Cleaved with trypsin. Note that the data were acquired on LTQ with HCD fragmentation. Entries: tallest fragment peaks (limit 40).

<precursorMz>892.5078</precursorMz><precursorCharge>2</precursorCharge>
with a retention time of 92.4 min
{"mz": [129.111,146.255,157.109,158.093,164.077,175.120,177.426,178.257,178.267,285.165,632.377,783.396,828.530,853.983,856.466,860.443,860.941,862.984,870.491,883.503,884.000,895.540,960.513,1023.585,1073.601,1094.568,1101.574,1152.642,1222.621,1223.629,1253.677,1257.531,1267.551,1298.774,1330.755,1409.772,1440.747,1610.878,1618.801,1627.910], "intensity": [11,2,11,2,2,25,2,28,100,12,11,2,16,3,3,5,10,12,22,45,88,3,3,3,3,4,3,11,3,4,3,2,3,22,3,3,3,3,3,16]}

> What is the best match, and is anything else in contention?
RPVTGTVLAQETGVSLR
Confidence: 99%

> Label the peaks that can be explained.
175.120 (y1); 632.377 (y6); 960.513 (y9); 1073.601 (y10); 1330.755 (y13); 1627.910 (y16); 895.540 (b9); 1023.585 (b10); 1152.642 (b11); 1253.677 (b12); 1409.772 (b14); 157.109 (y1-H2O); 158.093 (y1-NH3); 1610.878 (y16-NH3); 883.503 (precursor-H2O++); 884.000 (precursor-NH3++)